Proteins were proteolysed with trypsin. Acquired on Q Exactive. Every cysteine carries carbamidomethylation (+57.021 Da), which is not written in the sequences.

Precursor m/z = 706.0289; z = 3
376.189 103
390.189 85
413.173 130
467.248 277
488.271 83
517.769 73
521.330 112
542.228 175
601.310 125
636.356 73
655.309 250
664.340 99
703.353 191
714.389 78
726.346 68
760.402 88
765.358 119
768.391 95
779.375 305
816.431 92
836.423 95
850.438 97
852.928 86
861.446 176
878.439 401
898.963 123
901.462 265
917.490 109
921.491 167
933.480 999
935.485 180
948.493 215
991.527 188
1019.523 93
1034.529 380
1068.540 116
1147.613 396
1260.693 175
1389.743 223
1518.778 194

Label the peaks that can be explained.
* 636.356 = y5
* 836.423 = y7 +EA
* 933.480 = y8 +P
* 467.248 = y8^2
* 1034.529 = y9 +T
* 517.769 = y9^2
* 1147.613 = y10 +L
* 1260.693 = y11 +I
* 1389.743 = y12 +E
* 1518.778 = y13 +E
* 852.928 = y14^2 +W
* 901.462 = y15^2 +P
* 601.310 = y15^3
* 542.228 = int. PWEE
* 655.309 = int. PWEEI
* 768.391 = int. PWEEIL

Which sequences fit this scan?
{"GWAPWEEILTPEADFARK": "good, 90%"}